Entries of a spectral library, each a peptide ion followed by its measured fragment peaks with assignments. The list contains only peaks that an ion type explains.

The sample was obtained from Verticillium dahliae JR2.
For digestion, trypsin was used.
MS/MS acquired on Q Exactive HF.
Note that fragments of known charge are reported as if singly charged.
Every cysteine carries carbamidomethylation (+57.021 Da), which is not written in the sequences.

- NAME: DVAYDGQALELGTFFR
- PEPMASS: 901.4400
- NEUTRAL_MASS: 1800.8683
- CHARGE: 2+
1587.7660: 6 <y14>;
1516.7354: 30 <y13>;
1353.6781: 84 <y12>;
1336.6445: 3 <y12-NH3>;
1335.6625: 2 <y12-H2O>;
1238.6481: 72 <y11>;
1221.6117: 5 <y11-NH3>;
1181.6265: 17 <y10>;
1164.6055: 5 <y10-NH3>;
1053.5728: 83 <y9>;
982.5363: 84 <y8>;
869.4519: 68 <y7>;
851.4373: 2 <y7-H2O>;
820.3436: 8 <b8>;
749.3081: 3 <b7>;
740.4096: 57 <y6>;
627.3240: 61 <y5>;
570.3024: 9 <y4>;
564.2283: 3 <b5>;
546.2151: 2 <b5-H2O>;
469.2577: 13 <y3>;
464.1759: 5 <internal YDGQ>;
449.2021: 7 <b4>;
372.1502: 5 <internal DGQA>;
350.1353: 20 <internal AYD>;
336.1158: 2 <internal YDG>;
322.1874: 10 <y2>;
305.1586: 3 <y2-NH3>;
301.1137: 10 <internal DGQ>;
286.1396: 84 <b3>;
279.0972: 14 <internal YD>;
251.1030: 2 <internal YD-CO>;
235.1076: 15 <internal AY>;
215.1027: 100 <b2>;
207.1125: 23 <internal AY-CO>;
187.1078: 74 <a2>;
186.0873: 3 <internal GQ>;
175.1191: 17 <y1>;
136.0758: 30 <imm. Y>
Estimated confidence: very strong, 99%

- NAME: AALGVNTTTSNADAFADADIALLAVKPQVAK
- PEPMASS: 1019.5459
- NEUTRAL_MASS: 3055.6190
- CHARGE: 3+
2645.3755: 26 <y26>;
2627.3325: 14 <y26-H2O>;
2531.3257: 21 <y25>;
2430.2793: 41 <y24>;
2228.1985: 42 <y22>;
2141.1692: 19 <y21>;
2027.1232: 19 <y20>;
1956.0537: 14 <y19>;
1841.0345: 13 <y18>;
1770.0201: 25 <y17>;
1622.9554: 35 <y16>;
1551.9218: 28 <y15>;
1436.8889: 26 <y14>;
1365.8514: 16 <y13>;
1323.2030: 11 <y26^2+>;
1287.6119: 6 <b14>;
1250.8171: 18 <y12>;
1165.1262: 14 <y23^2+>;
1137.7366: 65 <y11>;
1066.7000: 36 <y10>;
953.6167: 53 <y9>;
921.0231: 7 <y18^2+>;
885.5145: 5 <y17^2+>;
840.5309: 79 <y8>;
811.9747: 7 <y16^2+>;
769.4951: 36 <y7>;
710.3782: 7 <b8-H2O>;
670.4277: 57 <y6>;
627.3428: 7 <b7>;
610.3178: 8 <b7-NH3>;
542.3302: 100 <y5>;
526.2973: 5 <b6>;
412.2559: 23 <b5>;
396.2239: 7 <internal PQVA>;
384.2638: 32 <a5>;
373.1357: 8 <internal ADAD>;
341.2174: 6 <internal ALGV>;
334.1385: 7 <internal DAF>;
325.1858: 6 <internal PQV>;
317.2178: 5 <y3>;
313.1874: 47 <b4>;
299.1709: 17 <internal QVA>;
285.1932: 8 <a4>;
256.1656: 8 <b3>;
242.1491: 7 <internal ALG>;
228.1339: 6 <internal QV>;
218.1498: 7 <y2>;
216.0974: 10 <internal NT>
Estimated confidence: very strong, 99%

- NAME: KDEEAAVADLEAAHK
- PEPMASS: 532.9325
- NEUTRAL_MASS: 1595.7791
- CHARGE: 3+
929.4176: 27 <b9>;
854.4354: 47 <y8>;
783.3997: 51 <y7>;
743.3576: 46 <b7>;
668.3708: 28 <y6>;
644.2885: 100 <b6>;
626.2764: 9 <b6-H2O>;
573.2499: 20 <b5>;
555.2905: 42 <y5>;
537.2762: 11 <y5-H2O>;
502.2107: 8 <b4>;
426.2473: 30 <y4>;
409.1860: 4 <internal EAAH>;
355.2083: 11 <y3>;
284.1720: 36 <y2>;
280.1407: 4 <internal AAH>;
266.1608: 22 <y2-H2O>;
244.1295: 13 <b2>;
243.1338: 7 <internal LE>;
215.1389: 10 <internal LE-CO>;
187.0708: 8 <internal AD>;
178.0860: 5 <b3-H2O^2+>;
171.1127: 4 <internal AV>;
159.0762: 4 <internal AD-CO>;
147.1127: 12 <y1>;
143.1177: 9 <internal AV-CO>;
130.0864: 7 <y1-NH3>;
129.1024: 27 <y1-H2O>;
110.0716: 59 <imm. H>
Estimated confidence: very strong, 99%

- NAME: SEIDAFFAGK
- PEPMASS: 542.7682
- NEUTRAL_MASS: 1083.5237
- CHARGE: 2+
868.4564: 30 <y8>;
755.3706: 48 <y7>;
640.3483: 23 <y6>;
569.3116: 12 <y5>;
481.2067: 7 <internal DAFF>;
447.2259: 6 <internal IDAF>;
422.2424: 20 <y4>;
366.1807: 4 <internal AFF>;
334.1395: 12 <internal DAF>;
300.1580: 6 <internal IDA>;
275.1717: 26 <y3>;
243.1325: 2 <internal EI>;
229.1182: 9 <internal ID>;
219.1138: 3 <internal AF>;
217.0821: 80 <b2>;
215.1384: 7 <internal EI-CO>;
204.1346: 19 <y2>;
201.1232: 7 <internal ID-CO>;
191.1181: 2 <internal AF-CO>;
189.0872: 63 <a2>;
186.1240: 6 <y2-H2O>;
147.1130: 14 <y1>;
130.0863: 8 <y1-NH3>;
129.1024: 19 <y1-H2O>;
120.0812: 39 <imm. F>;
102.0554: 9 <imm. E>;
86.0971: 100 <imm. L/I>;
84.0814: 14 <imm. K-NH3>;
84.0450: 8 <imm. E-H2O>
Estimated confidence: very strong, 99%